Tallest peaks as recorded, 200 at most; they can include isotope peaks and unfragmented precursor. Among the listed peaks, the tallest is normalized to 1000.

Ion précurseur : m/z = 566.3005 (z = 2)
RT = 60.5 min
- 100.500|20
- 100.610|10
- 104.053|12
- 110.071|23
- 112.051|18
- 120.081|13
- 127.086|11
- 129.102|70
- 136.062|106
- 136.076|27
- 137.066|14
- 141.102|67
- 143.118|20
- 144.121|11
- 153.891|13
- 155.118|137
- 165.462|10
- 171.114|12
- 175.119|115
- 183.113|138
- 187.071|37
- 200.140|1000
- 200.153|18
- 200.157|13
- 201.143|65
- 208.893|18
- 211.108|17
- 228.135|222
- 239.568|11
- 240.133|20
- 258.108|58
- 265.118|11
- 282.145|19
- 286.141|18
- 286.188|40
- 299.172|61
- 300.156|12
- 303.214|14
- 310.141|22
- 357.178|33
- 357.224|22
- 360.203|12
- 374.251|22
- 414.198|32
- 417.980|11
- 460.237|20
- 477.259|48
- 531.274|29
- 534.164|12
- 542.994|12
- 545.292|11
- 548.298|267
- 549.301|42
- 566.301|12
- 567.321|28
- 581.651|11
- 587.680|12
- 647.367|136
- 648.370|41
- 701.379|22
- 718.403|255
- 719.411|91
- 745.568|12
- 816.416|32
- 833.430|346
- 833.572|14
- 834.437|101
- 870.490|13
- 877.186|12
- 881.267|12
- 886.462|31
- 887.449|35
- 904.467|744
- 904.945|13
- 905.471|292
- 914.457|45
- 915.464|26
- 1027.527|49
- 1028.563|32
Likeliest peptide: NIADAVACAKR
ID confidence: confident, 99%
Modifications: none | Calculated mass: 1130.5866 Da | Mass error: -0.2 ppm | Share of listed intensity explained: 79% | Bond coverage: 9 of 10 | From protein: Lysozyme C (LYZ, P61626) | Precursor neutral mass: 1130.586 Da | Order not fixed by the main ion series: N1-I2
Assigned peaks:
a_2 200.140
y_9 904.467
y_8 833.430
y_9 13C 905.471
y_5 548.298
y_7 718.403
b_2 228.135
y_6 647.367
y_1 175.119
y_8 13C 834.437
y_7 13C 719.411
a_2 13C 201.143
b_3 299.172
internal-ADA 258.108
y_4 477.259
y_5 13C 549.301
y_6 13C 648.370
y_2-NH3 286.188
internal-AD 187.071
y_9-NH3 887.449
internal-ADAV 357.178
b_4 414.198
y_9-H2O 886.462
y_5-NH3 531.274
y_3-NH3 357.224
y_7-NH3 701.379
y_3 374.251
y_4-NH3 460.237
internal-AV-CO 143.118
b_3-NH3 282.145
internal-DAV 286.141
b_2-NH3 211.108
y_2 303.214
prec++ 566.301
internal-IAD 300.156
internal-AV 171.114

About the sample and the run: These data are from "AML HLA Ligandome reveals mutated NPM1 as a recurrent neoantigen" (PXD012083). organism=Homo sapiens. Experimental condition: material: peripheral blood mononuclear cells; clinical group: acute myeloid leukemia; extract: HLA-bound peptides (immunoprecipitation). Proteolytic digestion was not part of the sample preparation. Acquired with HCD fragmentation.